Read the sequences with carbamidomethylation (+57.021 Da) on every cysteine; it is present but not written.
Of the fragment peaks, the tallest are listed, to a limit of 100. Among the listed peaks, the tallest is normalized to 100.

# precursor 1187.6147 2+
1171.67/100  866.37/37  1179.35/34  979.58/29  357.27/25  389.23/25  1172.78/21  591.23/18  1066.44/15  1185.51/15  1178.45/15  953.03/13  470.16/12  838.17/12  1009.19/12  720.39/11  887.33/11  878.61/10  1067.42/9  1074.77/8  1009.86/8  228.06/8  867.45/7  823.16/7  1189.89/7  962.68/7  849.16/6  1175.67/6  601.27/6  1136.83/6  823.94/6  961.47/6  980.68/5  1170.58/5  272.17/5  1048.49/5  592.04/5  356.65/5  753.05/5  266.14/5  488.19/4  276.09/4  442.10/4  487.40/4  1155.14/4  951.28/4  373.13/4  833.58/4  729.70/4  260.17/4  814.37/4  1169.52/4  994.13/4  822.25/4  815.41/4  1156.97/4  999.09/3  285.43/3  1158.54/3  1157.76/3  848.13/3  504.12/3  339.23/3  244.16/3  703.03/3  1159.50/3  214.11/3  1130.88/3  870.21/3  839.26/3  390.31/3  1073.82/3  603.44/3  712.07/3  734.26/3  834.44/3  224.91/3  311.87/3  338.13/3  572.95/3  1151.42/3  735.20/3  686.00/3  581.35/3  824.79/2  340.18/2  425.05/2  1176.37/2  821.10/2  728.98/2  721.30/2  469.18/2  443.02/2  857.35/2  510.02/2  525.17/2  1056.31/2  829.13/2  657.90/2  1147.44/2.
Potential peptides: {"INELMQHISHPLQIESDITR": 0.99}
Modified residues: none
Calculated monoisotopic mass: 2373.2111 Da
Error: +1.6 ppm
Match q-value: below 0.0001
Protein match: ComE operon protein 4 (comER, P39696)
Organism: Bacillus subtilis
Stretches of unproven order: I1-N2, Q6-H7, P11-I14, T19-R20
Labelled peaks:
1171.67 → y10
866.37 → b7
979.58 → b8
357.27 → b3
389.23 → y3
1172.78 → y10 isotope
591.23 → y5
1066.44 → b9
1185.51 → b10-H2O
1178.45 → p-H2O++
953.03 → y16++
470.16 → b4
720.39 → y6
887.33 → y15++
878.61 → y15-H2O++
1067.42 → b9 isotope
228.06 → b2
867.45 → b7 isotope
601.27 → b5
980.68 → b8 isotope
1048.49 → b9-H2O
592.04 → y5 isotope
276.09 → y2
504.12 → y4
339.23 → b3-H2O
390.31 → y3 isotope
721.30 → y6 isotope

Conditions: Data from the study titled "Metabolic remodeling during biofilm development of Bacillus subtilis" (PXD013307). The biological material was derived from Bacillus subtilis subsp. subtilis NCIB 3610 = ATCC 6051 = DSM 10. Experimental condition: strain: NCIB 3610; material: pellicle biofilm cells; time: 32 h. Digestion of the proteins employed trypsin. The spectra were recorded with HCD fragmentation. Low-resolution MS/MS; allow 0.5 m/z on fragment masses.